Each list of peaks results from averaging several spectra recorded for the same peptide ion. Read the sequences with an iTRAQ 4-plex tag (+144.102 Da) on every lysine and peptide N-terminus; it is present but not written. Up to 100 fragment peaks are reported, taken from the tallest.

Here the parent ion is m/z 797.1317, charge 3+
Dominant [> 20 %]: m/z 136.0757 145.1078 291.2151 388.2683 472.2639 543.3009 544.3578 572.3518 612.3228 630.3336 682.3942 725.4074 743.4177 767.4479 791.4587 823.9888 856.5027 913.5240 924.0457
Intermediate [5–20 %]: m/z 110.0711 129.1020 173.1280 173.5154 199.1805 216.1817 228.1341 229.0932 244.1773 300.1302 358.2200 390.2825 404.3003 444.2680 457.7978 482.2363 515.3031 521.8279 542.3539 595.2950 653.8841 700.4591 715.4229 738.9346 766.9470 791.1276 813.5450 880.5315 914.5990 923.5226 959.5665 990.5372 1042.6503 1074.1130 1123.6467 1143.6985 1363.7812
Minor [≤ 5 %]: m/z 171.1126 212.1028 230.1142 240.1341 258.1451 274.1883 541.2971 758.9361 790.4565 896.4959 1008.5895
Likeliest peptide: VNNASLIGLGYTQTLRPGVK
Certainty: very strong
Elemental formula: C101[13C]6H181N29[15N]2O30
Calculated monoisotopic mass: 2388.3733 Da
Matched intensity: 89%
Backbone bonds with an ion: 18 of 19
Order not shown by the fragments: P17-G18
Peak annotations: y1 = 291.2151 | y2 = 390.2825 | y4 = 544.3578 | y5 = 700.4591 | y6 = 813.5450 | y7 = 914.5990 | y7++ = 457.7978 | y8 = 1042.6503 | y8++ = 521.8279 | y9 = 1143.6985 | y9++ = 572.3518 | y10++ = 653.8841 | y11 = 1363.7812 | y11++ = 682.3942 | y12++ = 738.9346 | y13++ = 767.4479 | y14++ = 823.9888 | y15++ = 880.5315 | y16++ = 924.0457 | y17++ = 959.5665 | b1 = 244.1773 | b2 = 358.2200 | b3 = 472.2639 | b4 = 543.3009 | b5 = 630.3336 | b6 = 743.4177 | b7 = 856.5027 | b8 = 913.5240 | b16++ = 923.5226 | y1-NH3 = 274.1883 | y13-NH3++ = 758.9361 | b5-H2O = 612.3228 | b6-H2O = 725.4074 | b8-NH3 = 896.4959 | b9-H2O = 1008.5895 | a1 = 216.1817 | a3 = 444.2680 | a4 = 515.3031 | a6 = 715.4229 | precursor-H2O+++ = 791.1276 | precursor-NH3+++ = 791.4587 | int IG = 171.1126 | int TQ-H2O = 212.1028 | int GLG = 228.1341 | int NN = 229.0932 | int TQ = 230.1142 | int NNA = 300.1302 | imm Y = 136.0757 | intact tag = 145.1078

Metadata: The sample under study is from Plasmodium falciparum. Fragmentation | HCD.